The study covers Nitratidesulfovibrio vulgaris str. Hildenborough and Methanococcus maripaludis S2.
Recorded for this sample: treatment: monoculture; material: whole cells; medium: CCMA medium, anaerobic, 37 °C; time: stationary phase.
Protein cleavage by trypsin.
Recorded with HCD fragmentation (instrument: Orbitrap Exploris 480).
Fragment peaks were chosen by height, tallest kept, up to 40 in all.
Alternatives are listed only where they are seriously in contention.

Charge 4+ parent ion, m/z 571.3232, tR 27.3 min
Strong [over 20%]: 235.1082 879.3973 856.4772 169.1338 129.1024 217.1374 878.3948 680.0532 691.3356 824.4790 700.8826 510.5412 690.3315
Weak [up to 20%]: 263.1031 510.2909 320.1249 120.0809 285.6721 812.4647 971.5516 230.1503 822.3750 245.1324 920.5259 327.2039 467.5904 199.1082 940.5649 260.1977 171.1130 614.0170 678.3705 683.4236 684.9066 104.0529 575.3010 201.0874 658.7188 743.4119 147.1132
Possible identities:
1. LMPTKPLVM[+15.9949]ESVKEIPQLGR: highly likely
Modifications: oxidation on M9; Calculated mass: 2281.2538 Da; Bonds covered: 7 of 19; Measured neutral mass: 2281.264 Da; Order taken from the database: L1-M2, P3-T4, P6-V12, P16-R20
Peak labels: imm M 104.0529, a2 217.1374, b2 245.1324, y5^2+ 285.6721, int(PTK) 327.2039, y18^4+ 510.2909, y18^4+ M+1 510.5412, y16^3+ 614.0170, y18^3+ 680.0532, y6 683.4236, y7 812.4647, y15-64^2+ 824.4790, y15^2+ 856.4772, y16^2+ 920.5259, y8 940.5649